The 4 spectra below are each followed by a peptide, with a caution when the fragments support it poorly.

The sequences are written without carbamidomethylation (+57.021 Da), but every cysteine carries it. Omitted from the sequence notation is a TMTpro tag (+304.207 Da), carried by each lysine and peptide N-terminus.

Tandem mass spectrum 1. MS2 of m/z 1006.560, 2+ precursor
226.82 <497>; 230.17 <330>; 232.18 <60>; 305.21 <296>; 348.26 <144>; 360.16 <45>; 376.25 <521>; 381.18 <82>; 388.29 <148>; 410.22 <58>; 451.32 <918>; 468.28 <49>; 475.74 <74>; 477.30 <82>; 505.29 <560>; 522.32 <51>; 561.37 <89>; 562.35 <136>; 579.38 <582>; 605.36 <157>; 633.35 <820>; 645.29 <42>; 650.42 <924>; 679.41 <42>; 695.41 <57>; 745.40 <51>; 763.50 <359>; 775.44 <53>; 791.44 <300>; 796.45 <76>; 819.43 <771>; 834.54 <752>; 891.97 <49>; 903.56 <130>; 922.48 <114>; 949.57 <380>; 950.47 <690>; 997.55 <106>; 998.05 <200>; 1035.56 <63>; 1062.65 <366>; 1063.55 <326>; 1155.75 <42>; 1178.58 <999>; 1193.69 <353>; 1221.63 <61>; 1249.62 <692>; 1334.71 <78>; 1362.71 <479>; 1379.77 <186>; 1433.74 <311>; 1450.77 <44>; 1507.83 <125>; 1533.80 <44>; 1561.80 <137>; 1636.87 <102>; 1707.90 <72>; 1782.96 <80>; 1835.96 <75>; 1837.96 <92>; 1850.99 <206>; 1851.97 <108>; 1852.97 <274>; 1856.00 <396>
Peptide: AEQWMLDALAQK, 0.65; or AEQWMIDALAQK, 0.35
Annotated peaks, taking the likeliest candidate: 451.32 -> y1 | 579.38 -> y2 | 650.42 -> y3 | 763.50 -> y4 | 834.54 -> y5 | 949.57 -> y6 | 1062.65 -> y7 | 1193.69 -> y8 | 1379.77 -> y9 | 1507.83 -> y10 | 1636.87 -> y11 | 376.25 -> b1 | 505.29 -> b2 | 633.35 -> b3 | 819.43 -> b4 | 950.47 -> b5 | 1063.55 -> b6 | 1178.58 -> b7 | 1249.62 -> b8 | 1362.71 -> b9 | 1433.74 -> b10 | 1561.80 -> b11 | 561.37 -> y2-H2O | 562.35 -> y2-NH3 | 348.26 -> a1 | 477.30 -> a2 | 605.36 -> a3 | 791.44 -> a4 | 922.48 -> a5 | 1035.56 -> a6 | 1221.63 -> a8 | 1334.71 -> a9 | 1533.80 -> a11 | 997.55 -> prec-H2O++ | 998.05 -> prec-NH3++ | 360.16 -> int. MLD | 305.21 -> cleaved tag

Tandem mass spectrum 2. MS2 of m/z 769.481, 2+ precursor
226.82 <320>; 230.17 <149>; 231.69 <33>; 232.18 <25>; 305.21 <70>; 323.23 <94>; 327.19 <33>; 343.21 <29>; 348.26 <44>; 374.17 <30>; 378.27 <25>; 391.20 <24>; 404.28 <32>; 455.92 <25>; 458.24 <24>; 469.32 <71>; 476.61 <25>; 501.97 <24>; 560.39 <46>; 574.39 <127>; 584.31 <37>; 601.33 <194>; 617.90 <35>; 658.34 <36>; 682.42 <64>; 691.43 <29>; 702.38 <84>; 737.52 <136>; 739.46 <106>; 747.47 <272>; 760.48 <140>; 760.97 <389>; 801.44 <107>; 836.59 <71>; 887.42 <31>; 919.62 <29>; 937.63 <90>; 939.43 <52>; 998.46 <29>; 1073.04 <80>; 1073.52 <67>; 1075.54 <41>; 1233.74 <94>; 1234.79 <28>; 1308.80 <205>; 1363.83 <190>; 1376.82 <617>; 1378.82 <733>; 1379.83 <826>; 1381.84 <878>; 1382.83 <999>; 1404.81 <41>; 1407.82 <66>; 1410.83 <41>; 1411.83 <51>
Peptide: KVTPISER, 0.99
Modified residues: only the fixed ones
Explained intensity: 23%
Annotated peaks: 391.20 -> y3 | 601.33 -> y5 | 702.38 -> y6 | 801.44 -> y7 | 737.52 -> b1 | 836.59 -> b2 | 937.63 -> b3 | 574.39 -> b5++ | 1234.79 -> b6 | 617.90 -> b6++ | 1363.83 -> b7 | 682.42 -> b7++ | 374.17 -> y3-NH3 | 584.31 -> y5-NH3 | 919.62 -> b3-H2O | 760.48 -> prec-H2O++ | 760.97 -> prec-NH3++ | 305.21 -> cleaved tag

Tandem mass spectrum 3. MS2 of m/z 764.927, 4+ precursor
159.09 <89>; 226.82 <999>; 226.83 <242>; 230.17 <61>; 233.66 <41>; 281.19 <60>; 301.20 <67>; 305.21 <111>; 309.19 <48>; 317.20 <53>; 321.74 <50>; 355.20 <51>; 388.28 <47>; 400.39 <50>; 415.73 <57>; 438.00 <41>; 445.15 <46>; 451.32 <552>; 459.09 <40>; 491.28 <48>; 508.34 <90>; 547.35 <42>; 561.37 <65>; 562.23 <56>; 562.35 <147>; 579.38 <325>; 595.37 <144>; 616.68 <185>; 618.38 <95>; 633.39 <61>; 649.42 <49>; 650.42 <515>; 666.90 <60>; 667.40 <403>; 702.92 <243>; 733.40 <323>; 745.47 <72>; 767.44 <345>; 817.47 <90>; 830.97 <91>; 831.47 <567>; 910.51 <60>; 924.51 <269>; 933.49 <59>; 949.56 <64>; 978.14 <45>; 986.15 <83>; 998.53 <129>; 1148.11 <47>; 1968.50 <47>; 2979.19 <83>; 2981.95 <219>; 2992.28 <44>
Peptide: EIADPAKAEQWM(ox)LDALAQK, 0.65; or EIADPAKAEQWM(ox)IDALAQK, 0.35
Annotated peaks, taking the likeliest candidate: 451.32 -> y1 | 579.38 -> y2 | 650.42 -> y3 | 949.56 -> y6 | 547.35 -> b2 | 618.38 -> b3 | 733.40 -> b4 | 667.40 -> b7++ | 702.92 -> b8++ | 767.44 -> b9++ | 831.47 -> b10++ | 924.51 -> b11++ | 561.37 -> y2-H2O | 562.35 -> y2-NH3 | 633.39 -> y3-NH3 | 317.20 -> y3-NH3++ | 562.23 -> int. WM(ox)LD | 159.09 -> imm. W | 305.21 -> cleaved tag

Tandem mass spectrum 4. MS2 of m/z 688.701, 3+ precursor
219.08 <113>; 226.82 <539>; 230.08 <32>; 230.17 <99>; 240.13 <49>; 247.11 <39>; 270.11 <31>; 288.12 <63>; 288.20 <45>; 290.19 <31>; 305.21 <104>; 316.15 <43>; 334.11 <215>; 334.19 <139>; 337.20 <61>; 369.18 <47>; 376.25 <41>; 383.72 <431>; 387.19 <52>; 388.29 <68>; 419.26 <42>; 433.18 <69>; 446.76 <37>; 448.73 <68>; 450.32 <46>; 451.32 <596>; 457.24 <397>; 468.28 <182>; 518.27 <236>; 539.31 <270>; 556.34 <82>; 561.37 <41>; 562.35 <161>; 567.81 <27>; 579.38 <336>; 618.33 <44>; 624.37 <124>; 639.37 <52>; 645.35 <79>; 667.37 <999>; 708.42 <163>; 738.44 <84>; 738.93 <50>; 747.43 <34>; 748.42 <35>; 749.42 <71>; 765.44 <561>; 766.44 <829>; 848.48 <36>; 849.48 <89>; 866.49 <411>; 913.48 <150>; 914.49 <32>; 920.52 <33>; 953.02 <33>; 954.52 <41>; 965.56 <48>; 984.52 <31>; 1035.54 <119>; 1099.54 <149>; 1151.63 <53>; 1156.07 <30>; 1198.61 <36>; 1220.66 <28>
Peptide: YAQVM(ox)ADVTGEQK, 0.99
Modified residues: oxidation on M5
Explained intensity: 68%
Annotated peaks: 451.32 -> y1 | 579.38 -> y2 | 290.19 -> y2++ | 708.42 -> y3 | 765.44 -> y4 | 866.49 -> y5 | 965.56 -> y6 | 1151.63 -> y8 | 468.28 -> b1 | 539.31 -> b2 | 667.37 -> b3 | 766.44 -> b4 | 913.48 -> b5 | 984.52 -> b6 | 1099.54 -> b7 | 1198.61 -> b8 | 561.37 -> y2-H2O | 562.35 -> y2-NH3 | 747.43 -> y4-H2O | 848.48 -> y5-H2O | 749.42 -> b4-NH3 | 849.48 -> b5-CH4SO | 920.52 -> b6-CH4SO | 1035.54 -> b7-CH4SO | 639.37 -> a3 | 738.44 -> a4 | 219.08 -> int. M(ox)A | 247.11 -> int. VM(ox) | 270.11 -> int. TGE-H2O | 288.12 -> int. TGE | 316.15 -> int. DVT | 334.11 -> int. M(ox)AD | 387.19 -> int. ADVT | 433.18 -> int. VM(ox)AD | 305.21 -> cleaved tag

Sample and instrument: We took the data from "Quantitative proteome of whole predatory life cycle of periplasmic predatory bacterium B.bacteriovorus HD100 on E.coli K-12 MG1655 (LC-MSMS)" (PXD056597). Sample origin: Bdellovibrio bacteriovorus HD100. Protein cleavage by trypsin. Acquired on Orbitrap Fusion Lumos.